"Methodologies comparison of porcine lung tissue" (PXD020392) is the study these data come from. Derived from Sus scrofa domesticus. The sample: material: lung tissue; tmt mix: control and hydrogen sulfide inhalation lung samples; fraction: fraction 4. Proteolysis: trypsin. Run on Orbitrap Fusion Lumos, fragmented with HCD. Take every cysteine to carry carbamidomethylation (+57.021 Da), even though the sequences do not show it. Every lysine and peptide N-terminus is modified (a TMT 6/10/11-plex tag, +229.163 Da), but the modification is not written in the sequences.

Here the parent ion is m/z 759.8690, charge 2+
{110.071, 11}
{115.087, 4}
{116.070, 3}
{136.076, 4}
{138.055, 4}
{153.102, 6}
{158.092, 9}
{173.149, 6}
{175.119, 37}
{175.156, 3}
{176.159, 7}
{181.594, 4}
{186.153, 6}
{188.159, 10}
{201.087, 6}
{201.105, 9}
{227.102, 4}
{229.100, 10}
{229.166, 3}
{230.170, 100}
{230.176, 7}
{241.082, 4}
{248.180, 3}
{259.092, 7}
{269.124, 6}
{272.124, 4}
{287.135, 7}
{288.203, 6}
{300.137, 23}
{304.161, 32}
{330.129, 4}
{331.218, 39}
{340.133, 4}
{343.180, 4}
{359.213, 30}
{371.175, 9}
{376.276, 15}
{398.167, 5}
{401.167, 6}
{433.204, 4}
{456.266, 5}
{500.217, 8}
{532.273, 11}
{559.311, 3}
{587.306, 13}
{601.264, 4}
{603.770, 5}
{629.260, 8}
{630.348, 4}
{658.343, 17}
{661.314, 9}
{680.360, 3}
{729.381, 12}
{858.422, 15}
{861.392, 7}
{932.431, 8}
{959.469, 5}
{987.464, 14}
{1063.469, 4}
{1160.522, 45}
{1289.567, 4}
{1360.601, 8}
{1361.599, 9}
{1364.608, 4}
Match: EPMAAEEVEER
Estimated probability: 0.99
Mods: only the fixed ones | Elemental formula: C60[13C]4H104N15[15N]O24S | Precursor error: -0.0 ppm | Share of listed intensity explained: 77% | Bond coverage: 10 of 10 | Neutral mass: 1517.723 Da | Residues the ladder does not order: none
Assigned peaks: {"158.092": "y1-NH3", "175.119": "y1", "201.087": "int. AE", "201.105": "int. PM-CO", "229.100": "int. PM", "230.170": "cleaved tag", "241.082": "int. EE-H2O", "259.092": "int. EE", "272.124": "int. AAE", "287.135": "y2-NH3", "300.137": "int. PMA", "304.161": "y2", "330.129": "int. AEE", "331.218": "a1", "359.213": "b1", "371.175": "int. PMAA", "401.167": "int. AAEE", "433.204": "y3", "456.266": "b2", "500.217": "int. PMAAE", "532.273": "y4", "559.311": "a3", "587.306": "b3", "629.260": "int. PMAAEE", "630.348": "a4", "658.343": "b4", "661.314": "y5", "729.381": "b5", "858.422": "b6", "861.392": "y7", "932.431": "y8", "959.469": "a7", "987.464": "b7", "1063.469": "y9", "1160.522": "y10"}